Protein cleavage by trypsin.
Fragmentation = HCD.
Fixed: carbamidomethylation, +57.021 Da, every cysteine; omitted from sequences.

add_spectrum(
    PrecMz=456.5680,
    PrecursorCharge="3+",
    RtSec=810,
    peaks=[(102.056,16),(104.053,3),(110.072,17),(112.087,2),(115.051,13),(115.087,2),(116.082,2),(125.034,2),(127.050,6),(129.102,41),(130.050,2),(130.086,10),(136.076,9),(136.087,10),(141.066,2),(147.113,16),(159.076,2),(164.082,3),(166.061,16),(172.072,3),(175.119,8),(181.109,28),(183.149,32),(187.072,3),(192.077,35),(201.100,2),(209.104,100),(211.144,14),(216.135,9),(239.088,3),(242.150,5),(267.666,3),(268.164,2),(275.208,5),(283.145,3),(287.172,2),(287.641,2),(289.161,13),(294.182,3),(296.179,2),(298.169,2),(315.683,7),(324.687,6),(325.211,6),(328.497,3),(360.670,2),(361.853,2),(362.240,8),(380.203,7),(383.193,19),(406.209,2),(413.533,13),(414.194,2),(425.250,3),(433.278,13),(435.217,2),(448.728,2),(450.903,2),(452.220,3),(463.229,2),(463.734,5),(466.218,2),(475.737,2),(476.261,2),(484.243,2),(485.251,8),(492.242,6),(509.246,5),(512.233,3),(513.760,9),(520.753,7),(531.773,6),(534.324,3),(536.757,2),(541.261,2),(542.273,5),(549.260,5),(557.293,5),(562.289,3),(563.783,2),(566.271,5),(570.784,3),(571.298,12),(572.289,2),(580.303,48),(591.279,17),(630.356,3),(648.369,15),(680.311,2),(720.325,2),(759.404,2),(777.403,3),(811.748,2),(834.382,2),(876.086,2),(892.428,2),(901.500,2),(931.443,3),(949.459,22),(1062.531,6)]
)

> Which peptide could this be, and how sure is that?
#1 AHPLGDEGGTASKK (99%)

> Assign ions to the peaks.
102.056 = imm E, 110.072 = imm H, 115.051 = internal GG, 129.102 = y1-H2O, 130.086 = y1-NH3, 141.066 = internal GT-H2O, 147.113 = y1, 159.076 = internal GT, 181.109 = a2, 183.149 = internal PL-CO, 187.072 = internal EG, 209.104 = b2, 211.144 = internal PL, 216.135 = internal SK, 267.666 = y5 2+, 268.164 = internal PLG, 275.208 = y2, 287.172 = y6-H2O 2+, 296.179 = y6 2+, 315.683 = y7-H2O 2+, 324.687 = y7 2+, 360.670 = b7 2+, 362.240 = y3, 380.203 = y8-H2O 2+, 383.193 = internal PLGD, 433.278 = y4, 476.261 = b5, 512.233 = internal PLGDE, 531.773 = y11 2+, 534.324 = y5, 571.298 = y12-H2O 2+, 580.303 = y12 2+, 630.356 = y7-H2O, 648.369 = y7, 720.325 = b7, 759.404 = y8-H2O, 777.403 = y8, 834.382 = b9, 892.428 = y9, 931.443 = y10-H2O, 949.459 = y10, 1062.531 = y11

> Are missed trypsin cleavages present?
1 in total, after K13.

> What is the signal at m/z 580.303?
m/z 580.303: y12 2+, the last 12 residues (PLGDEGGTASKK), charge 2+.

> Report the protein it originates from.
UPF0488 protein C8orf33 (C8orf33, Q9H7E9), residues 57 to 70.

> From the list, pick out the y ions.
y1, y2, y3, y4, y5, y6, y7, y8, y9, y10, y11 and y12.